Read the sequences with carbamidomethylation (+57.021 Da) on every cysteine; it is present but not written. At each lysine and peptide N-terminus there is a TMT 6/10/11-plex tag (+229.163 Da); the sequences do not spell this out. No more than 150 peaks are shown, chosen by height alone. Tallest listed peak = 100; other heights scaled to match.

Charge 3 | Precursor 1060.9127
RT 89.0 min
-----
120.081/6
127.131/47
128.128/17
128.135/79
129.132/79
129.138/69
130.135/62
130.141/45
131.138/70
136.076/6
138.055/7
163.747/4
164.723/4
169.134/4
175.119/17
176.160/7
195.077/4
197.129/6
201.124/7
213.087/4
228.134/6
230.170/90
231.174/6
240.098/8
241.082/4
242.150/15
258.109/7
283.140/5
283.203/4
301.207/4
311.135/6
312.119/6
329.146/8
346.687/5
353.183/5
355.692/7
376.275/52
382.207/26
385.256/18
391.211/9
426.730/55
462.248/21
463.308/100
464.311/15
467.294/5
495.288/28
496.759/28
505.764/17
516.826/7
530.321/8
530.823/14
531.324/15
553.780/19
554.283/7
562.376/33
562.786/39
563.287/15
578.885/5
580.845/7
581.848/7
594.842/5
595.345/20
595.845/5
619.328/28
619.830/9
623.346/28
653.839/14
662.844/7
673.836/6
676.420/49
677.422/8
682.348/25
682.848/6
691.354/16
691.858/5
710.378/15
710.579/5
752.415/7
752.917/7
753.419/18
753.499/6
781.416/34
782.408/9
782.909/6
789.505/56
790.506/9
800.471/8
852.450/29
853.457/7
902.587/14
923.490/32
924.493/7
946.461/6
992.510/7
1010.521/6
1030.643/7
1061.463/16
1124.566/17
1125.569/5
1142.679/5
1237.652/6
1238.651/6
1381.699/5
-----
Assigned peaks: y1 at 376.275; y2 at 463.308; y3 at 562.376; y4 at 676.420; y5 at 789.505; y6 at 902.587; y7 at 1030.643; y12²⁺ at 800.471; b1 at 301.207; b3 at 495.288; b4 at 623.346; b5 at 710.378; b5²⁺ at 355.692; b6 at 781.416; b6²⁺ at 391.211; b7 at 852.450; b7²⁺ at 426.730; b8 at 923.490; b8²⁺ at 462.248; b9 at 1010.521; b9²⁺ at 505.764; b10 at 1124.566; b10²⁺ at 562.786; b11 at 1237.652; b11²⁺ at 619.328; b12²⁺ at 662.844; b13 at 1381.699; b13²⁺ at 691.354; b5-H2O²⁺ at 346.687; b6-H2O²⁺ at 382.207; b9-H2O at 992.510; b9-H2O²⁺ at 496.759; b10-H2O²⁺ at 553.780; b12-H2O²⁺ at 653.839; b13-H2O²⁺ at 682.348; b15-H2O²⁺ at 782.408; a3 at 467.294; a6 at 753.419; int. LS at 201.124; int. NL at 228.134; int. QE-H2O at 240.098; int. LQ at 242.150; int. QE at 258.109; int. QEA-H2O at 311.135; int. QEA at 329.146; intact tag at 230.170; reporter ion at 127.131; reporter ion at 128.128; reporter ion at 128.135; reporter ion at 129.132; reporter ion at 129.138; reporter ion at 130.135; reporter ion at 130.141; reporter ion at 131.138; intact tag M+1 at 231.174; y2 M+1 at 464.311; b10-H2O²⁺ M+1 at 554.283; b10²⁺ M+1 at 563.287; b11²⁺ M+1 at 619.830; y4 M+1 at 677.422; b13-H2O²⁺ M+1 at 682.848; b13²⁺ M+1 at 691.858; b15-H2O²⁺ M+1 at 782.909; y5 M+1 at 790.506; b7 M+1 at 853.457; b8 M+1 at 924.493; b10 M+1 at 1125.569; b11 M+1 at 1238.651
Interpretation: AGHQSAAASNLSGLSLQEAQQILNVSK [high]
Elemental formula: C130[13C]8H232N38[15N]2O45 | Matched intensity: 86% | Cleavages seen: 20 of 26 | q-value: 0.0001 | Precursor neutral mass: 3179.716 Da | Residues the ladder does not order: G2-H3, L14-S15, L16-Q20

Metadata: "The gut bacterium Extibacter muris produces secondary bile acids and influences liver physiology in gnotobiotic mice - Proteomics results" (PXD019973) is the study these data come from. Sample species: Mus musculus. Conditions of this sample: material: liver. Proteolysis: trypsin. Acquisition was done on Q Exactive HF.